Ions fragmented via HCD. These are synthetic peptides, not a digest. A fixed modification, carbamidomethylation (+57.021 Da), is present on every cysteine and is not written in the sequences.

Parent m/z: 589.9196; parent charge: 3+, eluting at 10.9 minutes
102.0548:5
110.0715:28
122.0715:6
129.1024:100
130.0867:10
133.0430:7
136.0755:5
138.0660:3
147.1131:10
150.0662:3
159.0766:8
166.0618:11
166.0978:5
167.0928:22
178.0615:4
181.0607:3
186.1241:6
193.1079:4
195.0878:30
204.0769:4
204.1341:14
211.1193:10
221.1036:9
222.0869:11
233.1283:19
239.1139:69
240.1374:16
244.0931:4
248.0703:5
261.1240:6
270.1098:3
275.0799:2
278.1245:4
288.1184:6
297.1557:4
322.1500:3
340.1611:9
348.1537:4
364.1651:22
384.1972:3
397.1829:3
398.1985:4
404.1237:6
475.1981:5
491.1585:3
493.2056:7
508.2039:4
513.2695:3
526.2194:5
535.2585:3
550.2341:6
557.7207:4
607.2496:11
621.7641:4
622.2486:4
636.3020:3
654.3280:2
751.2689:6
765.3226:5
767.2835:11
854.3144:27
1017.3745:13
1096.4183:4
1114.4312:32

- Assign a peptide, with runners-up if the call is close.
  - THTGEKPYSCNECGK, secure

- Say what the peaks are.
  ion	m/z
immonium E	102.0548
immonium H	110.0715
y1-H2O	129.1024
y1-NH3	130.0867
immonium C(cam)	133.0430
immonium Y	136.0755
y1	147.1131
int. TG	159.0766
y2-H2O	186.1241
y2	204.1341
a2	211.1193
b2-H2O	221.1036
int. PY-CO	233.1283
b2	239.1139
int. NE	244.0931
int. SC	248.0703
int. PY	261.1240
int. TGE-H2O	270.1098
int. CN	275.0799
int. TGE	288.1184
b3-H2O	322.1500
b3	340.1611
int. PYS	348.1537
y3	364.1651
b4	397.1829
int. CNE	404.1237
y4-H2O	475.1981
int. SCNE	491.1585
y4	493.2056
b5	526.2194
y9(2+)	557.7207
y5	607.2496
y10(2+)	621.7641
b6	654.3280
int. PYSCNE	751.2689
y13(2+)	765.3226
y6	767.2835
y7	854.3144
y8	1017.3745
y9-H2O	1096.4183
y9	1114.4312

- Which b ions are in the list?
  b2, b3, b4, b5 and b6.

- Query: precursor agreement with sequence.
  The error is +1.0 ppm, given a calculated m/z of 589.9190.

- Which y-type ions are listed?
  y1, y2, y3, y4, y5, y6, y7, y8, y9, y10 and y13.

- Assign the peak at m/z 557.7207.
  m/z 557.7207: y9(2+), the last 9 residues (PYSCNECGK), charge 2+.